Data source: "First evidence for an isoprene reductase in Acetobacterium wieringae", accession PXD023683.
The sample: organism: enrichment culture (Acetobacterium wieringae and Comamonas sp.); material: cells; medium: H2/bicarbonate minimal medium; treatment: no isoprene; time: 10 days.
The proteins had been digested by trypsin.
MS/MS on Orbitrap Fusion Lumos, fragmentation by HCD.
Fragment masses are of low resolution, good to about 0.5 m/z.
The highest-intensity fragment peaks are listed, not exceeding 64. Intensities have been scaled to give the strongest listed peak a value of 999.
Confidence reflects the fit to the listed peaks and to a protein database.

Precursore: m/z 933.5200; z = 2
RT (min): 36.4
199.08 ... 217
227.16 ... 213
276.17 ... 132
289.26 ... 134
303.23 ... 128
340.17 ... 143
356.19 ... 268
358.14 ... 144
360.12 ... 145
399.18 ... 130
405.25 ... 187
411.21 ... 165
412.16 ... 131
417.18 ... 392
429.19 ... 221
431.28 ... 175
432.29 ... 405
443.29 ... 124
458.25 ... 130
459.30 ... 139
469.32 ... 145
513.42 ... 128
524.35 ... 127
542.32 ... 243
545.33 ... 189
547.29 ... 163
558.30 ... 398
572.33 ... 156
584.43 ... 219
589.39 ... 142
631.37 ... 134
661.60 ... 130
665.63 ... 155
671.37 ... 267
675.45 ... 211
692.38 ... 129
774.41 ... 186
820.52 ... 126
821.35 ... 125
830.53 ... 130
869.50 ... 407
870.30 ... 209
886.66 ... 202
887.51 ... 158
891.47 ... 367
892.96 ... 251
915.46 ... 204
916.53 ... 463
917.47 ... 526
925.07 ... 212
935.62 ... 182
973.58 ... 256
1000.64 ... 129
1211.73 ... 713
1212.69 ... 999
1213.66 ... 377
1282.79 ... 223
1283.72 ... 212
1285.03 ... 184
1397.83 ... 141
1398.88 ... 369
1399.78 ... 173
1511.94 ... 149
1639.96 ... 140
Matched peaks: 303.23 is y2 +KR | 432.29 is y3 +E | 886.66 is y7 | 558.30 is y9²⁺ +DI | 1211.73 is y10 +P | 1282.79 is y11 +A | 1397.83 is y12 +D | 1639.96 is y14 +EL | 820.52 is y14²⁺ | 227.16 is b2 +LL | 356.19 is b3 +E | 469.32 is b4 +L | 584.43 is b5 +D | 869.50 is y7-NH3 | 199.08 is a2 | 870.30 is y7-NH3 M+1 | 1283.72 is y11 M+1
Sequence: LLELDAPDIIVQNEKR
Estimated confidence: 99%
Not ruled out: -
Modifications: none
Molecular formula: C82H140N22O27
Explained intensity: 30%
Cleavages seen: 9 of 15
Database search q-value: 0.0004
Precursor neutral mass: 1865.025 Da
Order not fixed by the main ion series: D8-I9, I10-N13, K15-R16